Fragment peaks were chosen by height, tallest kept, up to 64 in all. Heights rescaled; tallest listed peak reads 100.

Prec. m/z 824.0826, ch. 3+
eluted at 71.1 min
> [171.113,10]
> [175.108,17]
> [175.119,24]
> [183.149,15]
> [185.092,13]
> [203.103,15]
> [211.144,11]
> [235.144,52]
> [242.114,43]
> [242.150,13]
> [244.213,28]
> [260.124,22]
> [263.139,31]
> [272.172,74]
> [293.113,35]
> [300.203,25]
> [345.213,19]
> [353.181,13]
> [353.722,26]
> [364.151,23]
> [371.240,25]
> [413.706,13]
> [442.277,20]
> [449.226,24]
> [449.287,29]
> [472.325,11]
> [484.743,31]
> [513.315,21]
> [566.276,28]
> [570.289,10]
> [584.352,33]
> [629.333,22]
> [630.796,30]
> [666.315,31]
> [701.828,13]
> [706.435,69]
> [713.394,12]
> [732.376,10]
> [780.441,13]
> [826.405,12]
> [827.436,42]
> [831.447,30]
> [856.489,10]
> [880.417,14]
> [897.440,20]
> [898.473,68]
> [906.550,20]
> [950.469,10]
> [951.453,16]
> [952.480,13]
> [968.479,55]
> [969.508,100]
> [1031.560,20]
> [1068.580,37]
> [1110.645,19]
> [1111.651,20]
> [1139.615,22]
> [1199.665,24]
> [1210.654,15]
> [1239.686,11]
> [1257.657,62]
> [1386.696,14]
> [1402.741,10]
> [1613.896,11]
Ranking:
1) QLQAEQQAAYEAAVAANEAAAVPR 99%
Modified residues: none
Formula: C105H168N32O37
Theoretical neutral mass: 2469.2248 Da
Matched intensity: 45%
Cleavages seen: 18 of 23
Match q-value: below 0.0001
Taxon: Entamoeba histolytica
Precursor neutral mass: 2469.226 Da
Order taken from the database: Q1-L2, Q3-E5, Y10-E11
Peak annotations:
- y_1, 175.119
- y_2, 272.172
- y_3, 371.240
- y_4, 442.277
- y_5, 513.315
- y_6, 584.352
- y_7, 713.394
- y_8, 827.436
- y_9, 898.473
- y_10, 969.508
- y_11, 1068.580
- y_12, 1139.615
- y_13, 1210.654
- b_2, 242.150
- b_5, 570.289
- b_7, 826.405
- b_8, 897.440
- b_9, 968.479
- y_10-NH3, 952.480
- b_3-NH3, 353.181
- b_8-NH3, 880.417
- b_9-H2O, 950.469
- b_9-NH3, 951.453
- AV internal, 171.113
- YE internal, 293.113
- AYE internal, 364.151
Likely also present: YVEPESIVEDDIIK, 2+, precursor 824.92. Ions: b_2 263.139, y_6 732.376, y_7 831.447, y_9 1031.560, y_11 1257.657, y_12 1386.696

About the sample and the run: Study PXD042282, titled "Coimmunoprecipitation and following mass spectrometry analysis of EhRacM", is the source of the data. Sample species: Entamoeba histolytica HM-1:IMSS. Sample conditions: strain: HM-1:IMSS; material: trophozoites; genotype: HA-EhRacM overexpression; treatment: DSP crosslinking; medium: BIS medium; extract: anti-HA co-immunoprecipitation eluate. Cleavage enzyme: trypsin. Measurements were performed with Orbitrap Fusion Lumos as the instrument.